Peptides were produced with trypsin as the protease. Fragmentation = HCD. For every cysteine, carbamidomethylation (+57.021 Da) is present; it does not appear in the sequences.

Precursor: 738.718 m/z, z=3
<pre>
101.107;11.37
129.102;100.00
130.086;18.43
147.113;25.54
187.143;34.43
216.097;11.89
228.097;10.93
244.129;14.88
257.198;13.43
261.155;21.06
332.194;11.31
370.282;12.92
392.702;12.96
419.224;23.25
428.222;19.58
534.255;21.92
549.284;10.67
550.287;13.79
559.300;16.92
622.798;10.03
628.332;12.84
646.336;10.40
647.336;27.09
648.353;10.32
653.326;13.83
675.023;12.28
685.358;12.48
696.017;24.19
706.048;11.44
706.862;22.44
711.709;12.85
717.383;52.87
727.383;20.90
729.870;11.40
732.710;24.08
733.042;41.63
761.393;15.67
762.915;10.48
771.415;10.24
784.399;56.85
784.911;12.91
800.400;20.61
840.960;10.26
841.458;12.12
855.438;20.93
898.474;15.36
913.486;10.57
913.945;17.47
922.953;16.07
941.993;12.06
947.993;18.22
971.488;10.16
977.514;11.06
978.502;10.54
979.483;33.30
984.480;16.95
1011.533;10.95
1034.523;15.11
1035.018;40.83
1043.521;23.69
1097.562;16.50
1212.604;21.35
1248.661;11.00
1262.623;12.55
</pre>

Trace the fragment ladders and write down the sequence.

The precursor at m/z 738.718, charge 3+, has a neutral mass of 2213.132 Da.

We read the y series from the C-terminus, starting from water plus a proton (19.018):
y1 147.113: +128.095 = K
y2 261.155: +114.042 = N
y3 332.194: +71.039 = A
y4 419.224: +87.030 = S
y5 534.255: +115.031 = D
y6 647.336: +113.081 = L/I
y7 784.399: +137.063 = H
y8 855.438: +71.039 = A
y9 984.480: +129.042 = E
y10 1097.562: +113.082 = L/I
y11 1212.604: +115.042 = D
Interval from the last y ion to the full peptide (MH+): 1001.54 = residues not identified by this step

b series, read from the N-terminus, starting from a proton (1.007):
b2 257.198: +256.191 = a mass that would fit K + K
b3 370.282: +113.084 = L/I
b 761.393: +391.111 = residues not identified by this step

Given the precursor mass, the b ion at 761.393 and the y ion at 1212.604 break bonds that are 241.15 apart: a gap that may be L/I + Q (this step gives no order)

Partial sequence: {256.191}L{391.111}{241.15}DLEAHLDSANK. L is written for L/I.

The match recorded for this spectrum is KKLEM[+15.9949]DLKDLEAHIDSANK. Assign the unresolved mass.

256.191 Da is KK, whose residues add up to 256.190.
391.111 Da is EM[+15.9949]D, whose residues add up to 391.105.
241.15 Da is LK, whose residues add up to 241.179.
Total: 2213.136 Da calculated, 2213.132 Da from the precursor.

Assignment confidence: 99%
Fragment matches:
| m/z | ion |
|---|---|
| 101.107 | a(1) |
| 129.102 | b(2)^2 |
| 130.086 | y(1)-NH3 |
| 147.113 | y(1) |
| 244.129 | y(2)-NH3 |
| 257.198 | b(2) |
| 261.155 | y(2) |
| 332.194 | y(3) |
| 370.282 | b(3) |
| 392.702 | y(7)^2 |
| 419.224 | y(4) |
| 428.222 | y(8)^2 |
| 534.255 | y(5) |
| 549.284 | y(10)^2 |
| 550.287 | b(9)-H2O^2 |
| 559.300 | b(9)^2 |
| 647.336 | y(6) |
| 653.326 | y(17)^3 |
| 727.383 | y(13)^2 |
| 732.710 | prec-H2O^3 |
| 733.042 | prec-NH3^3 |
| 761.393 | b(6) |
| 784.399 | y(7) |
| 784.911 | y(14)^2 |
| 840.960 | b(14)^2 |
| 841.458 | b(14)^2 13C |
| 855.438 | y(8) |
| 898.474 | b(15)^2 |
| 913.945 | y(16)-H2O^2 |
| 922.953 | y(16)^2 |
| 941.993 | b(16)^2 |
| 977.514 | b(17)^2 |
| 979.483 | y(17)^2 |
| 984.480 | y(9) |
| 1011.533 | y(18)-CH4SO^2 |
| 1034.523 | b(18)^2 |
| 1035.018 | y(18)-NH3^2 |
| 1043.521 | y(18)^2 |
| 1097.562 | y(10) |
| 1212.604 | y(11) |